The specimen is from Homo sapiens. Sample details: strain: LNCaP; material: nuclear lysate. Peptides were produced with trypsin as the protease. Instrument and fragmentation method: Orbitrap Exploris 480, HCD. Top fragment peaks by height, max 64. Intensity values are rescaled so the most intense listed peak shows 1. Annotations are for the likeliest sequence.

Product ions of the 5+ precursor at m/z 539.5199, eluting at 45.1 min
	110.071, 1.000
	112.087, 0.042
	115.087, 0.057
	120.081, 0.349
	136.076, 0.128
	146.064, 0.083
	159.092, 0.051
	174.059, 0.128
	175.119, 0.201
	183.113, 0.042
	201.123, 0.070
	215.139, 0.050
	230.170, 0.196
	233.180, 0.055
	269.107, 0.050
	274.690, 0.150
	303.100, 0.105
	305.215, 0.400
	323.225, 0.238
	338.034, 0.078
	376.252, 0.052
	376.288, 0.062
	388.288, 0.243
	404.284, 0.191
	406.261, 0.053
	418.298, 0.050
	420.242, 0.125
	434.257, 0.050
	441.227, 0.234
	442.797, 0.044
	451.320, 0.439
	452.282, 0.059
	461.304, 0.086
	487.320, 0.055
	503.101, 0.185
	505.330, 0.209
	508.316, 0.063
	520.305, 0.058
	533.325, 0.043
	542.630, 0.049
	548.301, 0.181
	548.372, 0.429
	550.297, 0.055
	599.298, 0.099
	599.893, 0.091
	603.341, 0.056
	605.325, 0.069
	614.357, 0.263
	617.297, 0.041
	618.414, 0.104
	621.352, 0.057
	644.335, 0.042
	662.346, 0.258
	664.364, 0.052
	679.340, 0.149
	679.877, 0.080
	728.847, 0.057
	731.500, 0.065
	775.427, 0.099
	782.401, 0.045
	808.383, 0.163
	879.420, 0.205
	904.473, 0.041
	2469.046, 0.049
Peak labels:
y1 451.32
y2 548.37
y2^2 274.69
y5^2 599.89
b1 452.28
b2^2 442.80
b3^2 508.32
b5^2 614.36
b6^2 679.88
b8^3 548.30
imm. H 110.07
imm. F 120.08
intact tag 305.22
Top candidate: (tmtpro)-FK(tmtpro)MPDMHFK(tmtpro)APK(tmtpro) 99%
Molecular formula: C101[13C]28H205N21[15N]8O27S2
Intensity explained: 41%
Bonds covered: 9 of 11
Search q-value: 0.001
Order not fixed by the main ion series: P4-D5, K9-A10